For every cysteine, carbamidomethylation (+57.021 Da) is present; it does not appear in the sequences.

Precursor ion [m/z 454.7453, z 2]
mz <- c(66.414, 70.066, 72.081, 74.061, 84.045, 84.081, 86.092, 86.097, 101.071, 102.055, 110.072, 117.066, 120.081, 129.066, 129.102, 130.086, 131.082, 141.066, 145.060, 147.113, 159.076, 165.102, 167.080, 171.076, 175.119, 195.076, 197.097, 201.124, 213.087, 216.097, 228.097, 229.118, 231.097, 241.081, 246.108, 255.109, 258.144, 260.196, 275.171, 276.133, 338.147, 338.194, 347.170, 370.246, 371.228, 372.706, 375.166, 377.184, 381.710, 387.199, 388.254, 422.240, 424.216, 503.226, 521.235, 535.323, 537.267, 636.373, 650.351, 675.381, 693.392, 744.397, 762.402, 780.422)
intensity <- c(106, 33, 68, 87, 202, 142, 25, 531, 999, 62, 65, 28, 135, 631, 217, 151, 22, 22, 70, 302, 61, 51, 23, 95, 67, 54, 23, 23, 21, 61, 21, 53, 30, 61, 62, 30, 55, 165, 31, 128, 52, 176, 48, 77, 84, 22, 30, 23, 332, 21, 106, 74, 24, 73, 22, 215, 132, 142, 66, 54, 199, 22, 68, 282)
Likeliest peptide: GASGTFQLK
Match confidence: 99%
Error: -0.3 ppm
Taxon: Mus musculus
Interpreted peaks:
74.061: imm(T)
84.045: imm(Q-NH3)
84.081: imm(K-NH3)
86.097: imm(L/I)
101.071: a2
117.066: int. SG-CO
120.081: imm(F)
129.066: b2
129.102: y1-H2O
130.086: y1-NH3
131.082: int. AS-CO
141.066: int. AS-H2O
145.060: int. SG
147.113: y1
159.076: int. AS
216.097: b3
228.097: int. SGT-H2O
246.108: int. SGT
255.109: b4-H2O
260.196: y2
276.133: int. FQ
338.194: y6-H2O^2
370.246: y3-H2O
371.228: y3-NH3
377.184: int. TFQ
381.710: y7-H2O^2
388.254: y3
503.226: b6-H2O
521.235: b6
535.323: y4
636.373: y5
675.381: y6-H2O
693.392: y6
780.422: y7

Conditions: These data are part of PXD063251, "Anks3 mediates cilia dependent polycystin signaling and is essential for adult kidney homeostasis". The sample is from Mus musculus. Experimental condition: strain: Pkd1 flox/flox; Pax8rtTA; TetOCre; material: primary kidney cell culture; extract: anti-Anks3 immunoprecipitate, 75 kDa gel band. For digestion, trypsin was used. The mass spectrometer was Q Exactive Plus.